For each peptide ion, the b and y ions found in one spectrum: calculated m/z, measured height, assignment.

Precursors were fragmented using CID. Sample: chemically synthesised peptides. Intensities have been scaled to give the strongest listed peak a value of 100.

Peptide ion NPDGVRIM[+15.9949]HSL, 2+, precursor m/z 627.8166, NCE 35
212.103	3	b2
219.134	3	y2
320.164	1	b6^2
327.130	9	b3
356.193	9	y3
384.151	1	b4
386.710	1	y6^2
436.245	1	y7^2
450.224	2	b8^2
464.755	23	y8^2
483.220	3	b5
503.228	7	y4
518.753	35	b9^2
522.269	20	y9^2
562.269	100	b10^2
570.795	25	y10^2
616.312	3	y5
639.321	4	b6
752.405	9	b7
772.413	8	y6
871.482	2	y7
899.440	20	b8
928.503	22	y8
1036.499	6	b9
1043.530	3	y9
1123.531	1	b10
1140.583	1	y10

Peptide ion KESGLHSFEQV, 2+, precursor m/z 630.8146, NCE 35
246.145	7	y2
258.145	5	b2
326.674	1	b6^2
345.177	4	b3
370.190	1	b7^2
375.187	4	y3
402.198	1	b4
430.219	1	y7^2
443.725	4	b8^2
502.246	2	y9^2
508.246	10	b9^2
515.282	16	b5
522.256	5	y4
566.767	3	y10^2
572.275	100	b10^2
609.288	15	y5
652.341	36	b6
739.373	12	b7
746.347	20	y6
859.431	2	y7
886.442	20	b8
916.452	4	y8
1003.484	11	y9
1015.484	32	b9
1132.527	9	y10
1143.543	2	b10

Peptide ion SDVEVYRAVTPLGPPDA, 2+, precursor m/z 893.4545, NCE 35
302.135	2	y3
399.187	12	y4
431.177	1	b4
456.209	11	y5
460.727	1	b8^2
510.261	1	b9^2
530.246	1	b5
547.304	1	y11^2
569.293	1	y6
609.312	1	b11^2
628.835	1	y12^2
665.854	1	b12^2
666.346	92	y7
678.370	2	y13^2
693.309	1	b6
694.364	1	b13^2
742.891	2	y14^2
767.393	76	y8
791.417	1	b15^2
792.425	1	y15^2
848.931	2	b16^2
849.410	7	b7
866.462	3	y9
920.447	4	b8
937.499	4	y10
1019.516	81	b9
1093.600	4	y11
1120.563	100	b10
1217.616	1	b11
1256.663	4	y12
1330.700	15	b12
1355.732	1	y13
1387.722	13	b13
1484.774	1	y14
1581.827	1	b15
1698.870	1	y16

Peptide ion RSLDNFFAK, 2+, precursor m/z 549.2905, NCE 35
218.150	25	y2
244.140	1	b2
293.651	1	b5^2
357.224	3	b3
365.218	19	y3
367.185	5	b6^2
371.182	1	y6^2
440.719	2	b7^2
472.251	100	b4
476.238	2	b8^2
512.287	8	y4
586.294	28	b5
626.330	74	y5
733.363	80	b6
741.357	3	y6
854.441	3	y7
880.431	76	b7
941.473	8	y8
951.468	76	b8

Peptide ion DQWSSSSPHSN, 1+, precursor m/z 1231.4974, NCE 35
454.204	40	y4
541.237	8	y5
604.236	2	b5
628.269	12	y6
715.301	9	y7
778.300	2	b7
802.333	19	y8
988.412	25	y9
1012.412	36	b9
1099.444	100	b10
1116.470	41	y10

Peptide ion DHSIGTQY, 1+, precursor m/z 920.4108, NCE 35
310.140	5	y2
340.125	7	b3
411.187	3	y3
453.209	14	b4
468.209	8	y4
510.231	10	b5
581.293	21	y5
611.278	26	b6
668.325	29	y6
739.337	100	b7
805.384	22	y7

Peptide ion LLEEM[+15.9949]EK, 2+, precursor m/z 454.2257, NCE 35
147.113	1	y1
227.175	25	b2
276.155	1	y2
341.142	1	y5^2
356.218	3	b3
397.684	3	y6^2
423.191	2	y3
485.261	1	b4
552.233	9	y4
632.296	1	b5
681.276	100	y5
761.339	1	b6
794.360	8	y6

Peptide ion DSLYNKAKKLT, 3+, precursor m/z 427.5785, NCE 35
120.066	1	y1
181.126	1	y3^2
203.066	9	b2
233.150	1	y2
245.173	1	y4^2
280.692	2	y5^2
316.150	2	b3
344.739	1	y6^2
361.179	2	b6^2
361.245	2	y3
396.698	1	b7^2
401.761	18	y7^2
479.214	1	b4
483.293	100	y8^2
489.340	3	y4
524.793	4	b9^2
539.835	69	y9^2
560.377	2	y5
581.335	8	b10^2
583.351	8	y10^2
593.257	9	b5
688.472	1	y6
721.352	1	b6
792.389	1	b7
802.515	1	y7
920.484	1	b8
965.578	1	y8

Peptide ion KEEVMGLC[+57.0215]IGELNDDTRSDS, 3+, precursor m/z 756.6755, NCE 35
221.077	2	y2
258.145	3	b2
283.132	2	y5^2
308.109	8	y3
309.152	1	b5^2
387.187	6	b3
394.205	3	b7^2
398.159	2	y7^2
455.181	8	y8^2
464.210	13	y4
474.220	10	b8^2
486.256	18	b4
511.723	16	y9^2
530.762	12	b9^2
559.273	9	b10^2
565.258	18	y5
576.244	6	y10^2
604.755	19	y11^2
617.296	29	b5
623.794	38	b11^2
661.297	24	y12^2
674.318	25	b6
680.285	81	y6
680.336	81	b12^2
737.357	48	b13^2
741.312	63	y13^2
787.402	48	b7
794.871	15	b14^2
795.312	43	y7
797.854	14	y14^2
826.365	21	y15^2
852.384	20	b15^2
902.908	22	b16^2
909.354	75	y8
941.419	6	y17^2
947.432	20	b8
980.959	100	b17^2
1022.439	23	y9
1024.475	73	b18^2
1060.517	27	b9
1070.462	14	y19^2
1081.988	43	b19^2
1117.538	7	b10
1151.481	9	y10
1208.503	17	y11
1246.581	13	b11
1321.587	6	y12
1359.665	4	b12
1473.708	1	b13
1481.617	2	y13

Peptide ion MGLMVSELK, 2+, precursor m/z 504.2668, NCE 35
147.113	4	y1
189.069	19	b2
260.197	10	y2
288.174	4	y5^2
302.153	34	b3
389.239	7	y3
410.236	8	y7^2
433.194	14	b4
438.747	10	y8^2
476.271	100	y4
532.262	13	b5
575.340	41	y5
619.294	6	b6
706.380	52	y6
748.337	7	b7
819.464	19	y7
861.421	8	b8
876.486	42	y8

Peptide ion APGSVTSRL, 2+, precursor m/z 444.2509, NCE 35
132.102	1	y1
169.097	6	b2
226.119	4	b3
288.179	2	y5^2
288.203	2	y2
313.151	6	b4
331.695	1	y6^2
360.206	1	y7^2
375.235	7	y3
378.704	13	b8^2
408.732	100	y8^2
412.219	10	b5
476.283	32	y4
513.267	1	b6
575.351	16	y5
662.383	6	y6
719.405	31	y7
756.400	1	b8
816.457	2	y8

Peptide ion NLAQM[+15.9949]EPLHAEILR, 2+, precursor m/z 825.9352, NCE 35
288.203	4	y2
299.171	8	b3
401.287	10	y3
426.259	2	y7^2
427.230	6	b4
530.330	16	y4
539.306	4	y9^2
561.274	1	b10^2
574.265	10	b5
601.367	28	y5
612.824	10	y10^2
676.853	14	y11^2
682.337	3	b12^2
703.308	19	b6
712.372	100	y12^2
738.426	38	y6
768.914	21	y13^2
800.361	6	b7
851.510	7	y7
913.445	8	b8
948.562	98	y8
1050.504	14	b9
1077.605	38	y9
1121.541	15	b10
1224.641	31	y10
1250.583	10	b11
1352.699	11	y11
1363.667	6	b12
1423.736	5	y12
1476.752	22	b13

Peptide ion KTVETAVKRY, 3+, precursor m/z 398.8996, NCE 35
165.113	1	b3^2
182.081	1	y1
230.150	1	b2
233.642	1	y3^2
280.158	1	b5^2
283.176	3	y4^2
315.676	1	b6^2
318.695	2	y5^2
329.218	1	b3
338.182	2	y2
365.211	1	b7^2
369.219	24	y6^2
429.258	1	b8^2
433.740	5	y7^2
458.261	3	b4
466.277	7	y3
483.274	17	y8^2
533.798	100	y9^2
559.309	1	b5
565.346	4	y4
630.346	1	b6
636.383	1	y5
729.414	1	b7
737.430	2	y6
857.509	1	b8
866.473	2	y7
965.541	1	y8

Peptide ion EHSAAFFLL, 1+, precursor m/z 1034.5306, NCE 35
354.141	1	b3
392.254	1	y3
425.178	1	b4
496.215	7	b5
539.323	1	y4
610.360	1	y5
643.283	21	b6
681.397	1	y6
768.429	4	y7
790.352	43	b7
903.436	100	b8
905.488	2	y8